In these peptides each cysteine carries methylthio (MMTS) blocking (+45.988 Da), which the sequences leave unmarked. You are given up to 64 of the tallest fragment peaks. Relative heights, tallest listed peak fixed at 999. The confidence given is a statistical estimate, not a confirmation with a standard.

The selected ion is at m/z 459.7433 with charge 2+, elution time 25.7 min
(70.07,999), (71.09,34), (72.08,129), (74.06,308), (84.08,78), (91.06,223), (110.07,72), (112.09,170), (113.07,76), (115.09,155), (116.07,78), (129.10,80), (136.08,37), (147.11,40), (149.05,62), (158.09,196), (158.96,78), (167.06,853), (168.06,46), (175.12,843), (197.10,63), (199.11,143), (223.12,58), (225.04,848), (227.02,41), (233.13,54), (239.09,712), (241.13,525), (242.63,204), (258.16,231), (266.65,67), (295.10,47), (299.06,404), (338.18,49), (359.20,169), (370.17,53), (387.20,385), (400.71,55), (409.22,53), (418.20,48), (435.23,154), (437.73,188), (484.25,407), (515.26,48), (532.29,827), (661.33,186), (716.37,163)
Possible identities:
#1 TREPPYR, 0.99
Elemental formula: C40H63N13O12
Precursor error: +0.1 ppm
Explained intensity: 56%
Bonds covered: 6 of 6
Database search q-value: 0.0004
From protein: Matrin-3 (MATR3, P43243)
Protein positions: 166-172
Neutral mass: 917.472 Da
Specificity: one end was not made by the enzyme
Residues whose order the peaks leave open: none
Identified fragments: 70.07: imm. P; 74.06: a1; 112.09: imm. R-NH3; 136.08: imm. Y; 158.09: y1-NH3; 175.12: y1; 241.13: b2-NH3; 242.63: b4(2+); 258.16: b2; 266.65: y4(2+); 338.18: y2; 359.20: a3; 370.17: b3-NH3; 387.20: b3; 400.71: y6-NH3(2+); 409.22: y6(2+); 418.20: y3-NH3; 435.23: y3; 484.25: b4; 515.26: y4-NH3; 532.29: y4; 661.33: y5

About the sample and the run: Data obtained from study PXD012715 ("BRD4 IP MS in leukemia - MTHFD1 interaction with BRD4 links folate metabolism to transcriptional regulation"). Origin (species): Homo sapiens. Conditions of this sample: material: nuclear extract of leukemia cells; treatment: anti-BRD4 pull-down; extract: BRD4 immunopurification, on-bead digest. The protease used was trypsin. Note that the data were acquired on Q Exactive with HCD fragmentation.